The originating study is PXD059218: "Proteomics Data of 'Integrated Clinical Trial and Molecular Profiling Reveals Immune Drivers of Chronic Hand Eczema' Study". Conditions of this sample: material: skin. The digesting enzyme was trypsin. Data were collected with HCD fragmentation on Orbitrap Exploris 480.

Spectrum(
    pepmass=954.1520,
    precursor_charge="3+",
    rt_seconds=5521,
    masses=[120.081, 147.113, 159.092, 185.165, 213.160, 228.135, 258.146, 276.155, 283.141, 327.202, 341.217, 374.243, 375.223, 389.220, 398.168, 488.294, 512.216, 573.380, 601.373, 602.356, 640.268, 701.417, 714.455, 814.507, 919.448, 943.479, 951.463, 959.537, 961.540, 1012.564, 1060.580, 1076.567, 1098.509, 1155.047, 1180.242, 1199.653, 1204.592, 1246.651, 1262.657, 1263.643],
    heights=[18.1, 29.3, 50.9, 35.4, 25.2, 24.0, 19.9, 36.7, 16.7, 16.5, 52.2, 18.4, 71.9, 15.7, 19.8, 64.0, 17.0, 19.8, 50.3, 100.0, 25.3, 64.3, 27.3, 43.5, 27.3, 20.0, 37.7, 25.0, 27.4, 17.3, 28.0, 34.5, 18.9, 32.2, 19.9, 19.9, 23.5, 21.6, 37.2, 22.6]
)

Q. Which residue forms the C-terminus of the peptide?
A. K, that is, lysine.

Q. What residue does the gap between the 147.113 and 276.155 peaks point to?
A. A difference of 129.042 is observed; it matches glutamate (E), residue mass 129.043.

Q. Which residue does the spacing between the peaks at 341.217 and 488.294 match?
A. The step is 147.077; phenylalanine (F) has residue mass 147.068 and matches it.

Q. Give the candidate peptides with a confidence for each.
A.
  LVQFLLMNPANDGGQWDM[+15.9949]LVNIVEK (prob. 99%)

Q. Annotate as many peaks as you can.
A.
120.081: Imm-F
147.113: y1
159.092: Imm-W
185.165: a2
213.160: b2
228.135: internal-VQ
258.146: y2-H2O
276.155: y2
283.141: internal-NPA
327.202: internal-LVN
341.217: b3
374.243: internal-FLL
375.223: y3
389.220: internal-QFL
398.168: internal-PAND
488.294: b4
573.380: a5
601.373: b5
602.356: y5
701.417: y6
714.455: b6
814.507: y7
951.463: y17²⁺
959.537: b8
961.540: y8
1012.564: y9-CH4SO
1076.567: y9
1262.657: y10

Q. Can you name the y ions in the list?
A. y1, y2, y3, y5, y6, y7, y8, y9, y10 and y17.

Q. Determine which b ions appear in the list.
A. b2, b3, b4, b5, b6 and b8.

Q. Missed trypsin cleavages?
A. Count: 0.